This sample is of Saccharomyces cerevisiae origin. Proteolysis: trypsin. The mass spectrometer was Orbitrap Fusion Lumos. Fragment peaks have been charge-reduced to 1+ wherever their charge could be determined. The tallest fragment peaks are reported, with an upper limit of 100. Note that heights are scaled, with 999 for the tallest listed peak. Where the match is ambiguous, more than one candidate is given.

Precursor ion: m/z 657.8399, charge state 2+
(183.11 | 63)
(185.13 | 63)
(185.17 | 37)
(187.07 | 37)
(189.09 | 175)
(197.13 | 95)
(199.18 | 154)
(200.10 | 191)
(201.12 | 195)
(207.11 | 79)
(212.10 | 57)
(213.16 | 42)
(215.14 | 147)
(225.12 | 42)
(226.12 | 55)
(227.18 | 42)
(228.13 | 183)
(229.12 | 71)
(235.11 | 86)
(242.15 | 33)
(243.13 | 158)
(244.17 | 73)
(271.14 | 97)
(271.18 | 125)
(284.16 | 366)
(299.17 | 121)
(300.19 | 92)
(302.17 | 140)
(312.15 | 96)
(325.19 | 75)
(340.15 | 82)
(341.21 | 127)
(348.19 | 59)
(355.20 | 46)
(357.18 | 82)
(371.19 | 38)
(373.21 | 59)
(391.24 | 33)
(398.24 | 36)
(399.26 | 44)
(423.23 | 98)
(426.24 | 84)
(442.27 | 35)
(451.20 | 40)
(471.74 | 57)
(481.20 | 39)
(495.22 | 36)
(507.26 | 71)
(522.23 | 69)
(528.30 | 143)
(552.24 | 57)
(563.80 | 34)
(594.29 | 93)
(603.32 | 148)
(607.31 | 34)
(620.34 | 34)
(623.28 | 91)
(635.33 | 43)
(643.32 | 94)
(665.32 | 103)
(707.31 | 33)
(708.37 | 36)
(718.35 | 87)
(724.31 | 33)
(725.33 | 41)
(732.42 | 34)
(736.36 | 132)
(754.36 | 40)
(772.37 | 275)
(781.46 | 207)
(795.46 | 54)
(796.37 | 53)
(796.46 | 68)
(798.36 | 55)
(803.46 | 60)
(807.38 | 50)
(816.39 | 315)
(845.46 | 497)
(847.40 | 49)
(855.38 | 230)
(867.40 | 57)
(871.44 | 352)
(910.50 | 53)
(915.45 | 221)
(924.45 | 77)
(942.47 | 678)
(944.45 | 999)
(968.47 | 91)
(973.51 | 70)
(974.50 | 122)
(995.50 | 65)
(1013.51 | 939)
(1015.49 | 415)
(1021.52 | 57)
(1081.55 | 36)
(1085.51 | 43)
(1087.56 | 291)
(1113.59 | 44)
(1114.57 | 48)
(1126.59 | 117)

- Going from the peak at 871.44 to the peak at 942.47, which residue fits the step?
  Delta = 71.03; match: alanine (A) (residue mass 71.04).

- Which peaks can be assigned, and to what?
  1013.51 = y9, 942.47 = y8, 284.16 = b3-H2O, 871.44 = y7, 772.37 = y6, 189.09 = b2, 528.30 = y4, 302.17 = b3, 1126.59 = y10, 643.32 = y5, 426.24 = b5-H2O, 507.26 = y9 2+, 995.50 = y9-H2O, 373.21 = b4, 471.74 = y8 2+, 355.20 = b4-H2O, 754.36 = y6-H2O, 481.20 = internal VEDH, 371.19 = internal AAVE, 495.22 = internal EDHI, 607.31 = y11 2+, 563.80 = y10 2+, 391.24 = y3, 242.15 = internal AAV

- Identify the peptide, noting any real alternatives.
  TSIAAVEDHIMK
Confidence in the match: near certain, 99%

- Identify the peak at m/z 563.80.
  m/z 563.80 represents y10 2+, namely the last 10 residues (IAAVEDHIMK), charge 2+.

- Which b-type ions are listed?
  b2, b3 and b4.

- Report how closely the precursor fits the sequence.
  Computed m/z 657.8397, giving +0.2 ppm error.